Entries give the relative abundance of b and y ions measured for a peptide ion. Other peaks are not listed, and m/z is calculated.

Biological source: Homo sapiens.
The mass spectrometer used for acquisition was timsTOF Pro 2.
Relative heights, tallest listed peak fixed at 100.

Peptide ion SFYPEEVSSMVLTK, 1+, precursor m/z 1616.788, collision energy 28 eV
765.417 / 100 <y7>; 1470.682 / 81 <b13>; 1256.550 / 72 <b11>; 864.486 / 57 <y8>; 1529.756 / 36 <y13>

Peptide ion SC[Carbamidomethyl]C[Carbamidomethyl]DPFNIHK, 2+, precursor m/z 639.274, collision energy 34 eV
658.367 / 100 <y5>; 870.447 / 45 <y7>; 755.420 / 42 <y6>; 881.292 / 37 <b7>; 511.299 / 31 <y4>; 1030.477 / 19 <y8>

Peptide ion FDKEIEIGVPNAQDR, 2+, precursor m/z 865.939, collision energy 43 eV
391.198 / 100 <b3>; 932.472 / 89 <b8>; 520.240 / 77 <b4>; 263.103 / 58 <b2>; 1098.554 / 57 <y10>; 633.324 / 45 <b5>; 700.337 / 43 <y6>; 856.427 / 43 <y8>; 1340.680 / 37 <y12>; 1211.638 / 36 <y11>

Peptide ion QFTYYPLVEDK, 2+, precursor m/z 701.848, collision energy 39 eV
700.388 / 100 <y6>; 262.140 / 57 <y2>; 391.182 / 49 <y3>; 490.251 / 43 <y4>; 603.335 / 35 <y5>; 863.451 / 35 <y7>; 377.182 / 31 <b3>; 1026.514 / 30 <y8>; 276.134 / 23 <b2>; 1127.562 / 18 <y9>

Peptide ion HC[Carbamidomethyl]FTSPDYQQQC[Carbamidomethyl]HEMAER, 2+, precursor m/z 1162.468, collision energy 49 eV
633.245 / 100 <b5>; 932.371 / 59 <y7>; 1008.388 / 55 <b8>; 546.213 / 50 <b4>; 375.199 / 33 <y3>; 845.325 / 12 <b7>

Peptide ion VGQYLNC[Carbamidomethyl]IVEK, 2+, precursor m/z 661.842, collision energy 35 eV
285.156 / 100 <b3>; 1038.529 / 93 <y8>; 1223.609 / 80 <y10>; 448.219 / 78 <b4>; 276.155 / 55 <y2>; 762.381 / 49 <y6>; 648.339 / 39 <y5>; 375.224 / 36 <y3>; 875.466 / 34 <y7>; 835.377 / 32 <b7>

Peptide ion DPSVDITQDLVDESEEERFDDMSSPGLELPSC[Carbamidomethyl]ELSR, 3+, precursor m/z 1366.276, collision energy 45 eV
1444.710 / 100 <y13>; 1507.156 / 87 <y26++>; 848.393 / 71 <y7>; 1020.456 / 69 <y18++>; 1298.611 / 64 <b12>; 1183.584 / 40 <b11>; 1283.542 / 38 <b22++>; 1621.211 / 35 <y28++>; 1370.574 / 35 <b24++>; 627.298 / 32 <b6>;
1357.678 / 16 <y12>; 399.187 / 6 <b4>; 1090.520 / 6 <y9>

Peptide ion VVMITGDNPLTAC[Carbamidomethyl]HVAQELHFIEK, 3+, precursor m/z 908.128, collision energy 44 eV
1140.557 / 100 <y20++>; 544.316 / 93 <b5>; 791.396 / 90 <y13++>; 673.367 / 86 <y5>; 840.416 / 80 <b16++>; 199.144 / 78 <b2>; 536.308 / 76 <y4>; 1167.572 / 76 <b21++>; 946.988 / 61 <y16++>; 1090.034 / 60 <y19++>;
830.408 / 59 <b8>; 330.185 / 58 <b3>; 898.462 / 56 <y15++>; 1141.592 / 55 <b11>; 1262.620 / 54 <y22++>; 1197.099 / 51 <y21++>; 786.451 / 50 <y6>; 1288.635 / 50 <b23++>; 1061.523 / 47 <y18++>; 1114.589 / 41 <y9>;
716.365 / 39 <b7>; 601.338 / 39 <b6>; 1040.544 / 38 <b10>; 915.493 / 32 <y7>; 904.445 / 6 <b17++>

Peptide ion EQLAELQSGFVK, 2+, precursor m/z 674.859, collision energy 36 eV
907.488 / 100 <y8>; 978.525 / 86 <y9>; 450.271 / 74 <y4>; 393.250 / 57 <y3>; 956.468 / 50 <b9>; 537.303 / 47 <y5>; 778.446 / 45 <y7>; 1091.609 / 39 <y10>; 665.362 / 37 <y6>; 571.272 / 31 <b5>

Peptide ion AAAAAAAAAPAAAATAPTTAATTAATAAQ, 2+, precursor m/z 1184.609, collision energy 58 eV
569.304 / 100 <b8>; 640.341 / 84 <b9>; 498.267 / 73 <b7>; 427.230 / 63 <b6>; 356.193 / 23 <b5>; 1175.590 / 17 <y13>; 390.198 / 16 <y4>; 1193.627 / 14 <b16>; 1246.627 / 13 <y14>; 285.156 / 11 <b4>;
879.468 / 11 <b12>; 461.235 / 10 <y5>; 950.505 / 10 <b13>; 808.431 / 9 <b11>; 633.320 / 8 <y7>; 1021.543 / 8 <b14>; 737.394 / 8 <b10>; 734.368 / 6 <y8>; 1347.675 / 6 <y15>; 289.151 / 6 <y3>;
805.405 / 5 <y9>; 214.119 / 5 <b3>; 532.273 / 5 <y6>; 1122.590 / 5 <b15>; 1391.728 / 3 <b18>; 876.442 / 3 <y10>; 977.490 / 3 <y11>; 1418.712 / 2 <y16>; 1489.749 / 2 <y17>; 1634.850 / 2 <b21>;
1560.786 / 2 <y18>; 1492.775 / 1 <b19>; 1078.537 / 1 <y12>; 1290.680 / 1 <b17>; 1563.812 / 1 <b20>

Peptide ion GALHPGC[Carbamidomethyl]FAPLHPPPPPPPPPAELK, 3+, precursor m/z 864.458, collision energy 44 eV
570.327 / 100 <y11++>; 456.213 / 93 <b9++>; 751.435 / 92 <y7>; 667.379 / 92 <y13++>; 561.282 / 84 <b11++>; 424.747 / 77 <y8++>; 521.800 / 76 <y10++>; 1121.556 / 66 <b11>; 840.382 / 65 <b8>; 629.811 / 58 <b12++>;
1042.593 / 58 <y10>; 618.853 / 56 <y12++>; 654.382 / 55 <y6>; 1232.154 / 54 <y23++>; 693.314 / 50 <b7>; 848.488 / 46 <y8>; 557.329 / 45 <y5>; 1236.699 / 42 <y12>; 379.209 / 40 <b4>; 775.390 / 37 <b15++>;
823.917 / 31 <b16++>; 1333.751 / 30 <y13>; 1258.615 / 27 <b12>; 1008.472 / 24 <b10>; 945.540 / 16 <y9>; 1139.646 / 13 <y11>

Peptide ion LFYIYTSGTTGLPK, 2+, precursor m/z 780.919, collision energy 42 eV
244.166 / 100 <y2>; 1024.531 / 94 <y10>; 261.160 / 69 <b2>; 760.420 / 68 <y8>; 414.271 / 59 <y4>; 861.468 / 59 <y9>; 424.223 / 52 <b3>; 673.388 / 49 <y7>; 1137.615 / 44 <y11>; 515.319 / 27 <y5>

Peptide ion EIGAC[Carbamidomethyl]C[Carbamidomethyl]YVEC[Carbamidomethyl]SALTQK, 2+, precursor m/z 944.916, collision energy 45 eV
560.340 / 100 <y5>; 1035.514 / 84 <y9>; 376.219 / 82 <y3>; 807.403 / 80 <y7>; 647.372 / 74 <y6>; 953.386 / 74 <b8>; 1358.608 / 65 <y11>; 1198.577 / 58 <y10>; 489.303 / 57 <y4>; 1513.612 / 55 <b13>;
371.193 / 47 <b4>; 300.155 / 43 <b3>; 936.445 / 42 <y8>; 1589.676 / 31 <y13>